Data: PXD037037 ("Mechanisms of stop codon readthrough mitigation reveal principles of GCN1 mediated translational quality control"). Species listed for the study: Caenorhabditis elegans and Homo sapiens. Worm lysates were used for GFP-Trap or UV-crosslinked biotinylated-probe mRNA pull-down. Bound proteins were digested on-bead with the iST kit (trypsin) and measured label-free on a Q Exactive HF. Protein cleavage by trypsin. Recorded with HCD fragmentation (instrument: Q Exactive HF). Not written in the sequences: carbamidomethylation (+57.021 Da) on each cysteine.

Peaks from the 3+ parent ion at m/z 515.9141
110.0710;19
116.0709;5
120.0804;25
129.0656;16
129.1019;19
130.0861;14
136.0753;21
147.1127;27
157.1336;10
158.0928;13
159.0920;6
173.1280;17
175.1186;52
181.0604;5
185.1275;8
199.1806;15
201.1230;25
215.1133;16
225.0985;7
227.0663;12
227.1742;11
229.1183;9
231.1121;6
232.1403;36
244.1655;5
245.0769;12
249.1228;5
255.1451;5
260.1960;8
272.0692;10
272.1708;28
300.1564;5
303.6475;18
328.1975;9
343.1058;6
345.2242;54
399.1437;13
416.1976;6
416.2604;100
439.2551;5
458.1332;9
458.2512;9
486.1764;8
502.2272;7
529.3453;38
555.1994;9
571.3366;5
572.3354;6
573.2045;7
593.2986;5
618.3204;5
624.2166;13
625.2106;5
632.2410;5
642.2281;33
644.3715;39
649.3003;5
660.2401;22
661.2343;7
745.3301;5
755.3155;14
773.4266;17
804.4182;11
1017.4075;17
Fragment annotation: y1+ +R at 175.12 | y2+ +G at 232.14 | y3+ +L at 345.22 | y4+ +A at 416.26 | y5+ +L at 529.35 | y6+ +D at 644.37 | b3+ +CTH at 399.14 | b4+ +S at 486.18 | b5+ +S at 573.20 | b6+ +S at 660.24 | y1-NH3+ at 158.09 | y2-NH3+ at 215.11 | y3-NH3+ at 328.20 | b5-H2O+ at 555.20 | b6-H2O+ at 642.23 | b7-H2O+ at 755.32 | a6+ at 632.24 | int. LA-CO at 157.13 | int. SI-CO at 173.13 | int. LA at 185.13 | int. SI at 201.12 | int. HS at 225.10 | int. ED-H2O at 227.07 | int. DL at 229.12 | int. ED at 245.08 | int. DLA at 300.16 | imm(H) at 110.07
Call: CTHSSSIEDLALGR, 99%
Monoisotopic mass: 1544.7253 Da
Precursor error: -3.1 ppm
Cleavages seen: 10 of 13
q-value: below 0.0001
From protein: Glycoprotein-N-acetylgalactosamine 3-beta-galactosyltransferase 1 (C1GALT1, Q9NS00)
Residues: 232-245
Organism: Homo sapiens
Neutral mass: 1544.720 Da
Stretches of unproven order: C1-H3, I7-E8